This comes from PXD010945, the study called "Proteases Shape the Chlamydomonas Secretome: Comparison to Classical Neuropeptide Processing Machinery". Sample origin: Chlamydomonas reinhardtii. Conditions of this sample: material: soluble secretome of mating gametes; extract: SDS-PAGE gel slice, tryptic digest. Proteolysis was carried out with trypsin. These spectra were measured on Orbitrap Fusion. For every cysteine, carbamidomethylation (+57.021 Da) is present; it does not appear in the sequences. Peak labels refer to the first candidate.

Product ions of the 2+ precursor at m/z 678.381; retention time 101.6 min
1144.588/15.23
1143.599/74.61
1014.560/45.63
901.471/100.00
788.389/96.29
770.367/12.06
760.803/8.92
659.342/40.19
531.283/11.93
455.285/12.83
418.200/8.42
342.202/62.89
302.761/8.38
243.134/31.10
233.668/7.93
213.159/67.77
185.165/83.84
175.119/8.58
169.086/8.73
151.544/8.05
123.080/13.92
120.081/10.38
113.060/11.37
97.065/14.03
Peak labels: {"y1": 175.119, "a2": 185.165, "b2": 213.159, "int EL": 243.134, "b3": 342.202, "y3": 418.200, "b4": 455.285, "y4": 531.283, "y5": 659.342, "y6": 788.389, "y7": 901.471, "y8": 1014.560, "y9": 1143.599}
Candidate: LVELLEQINER
Conf.: secure, 99%
Mods: none; Matched intensity: 84%; Bond coverage: 8 of 10; Species: Chlamydomonas reinhardtii; Stretches of unproven order: L1-V2, N9-E10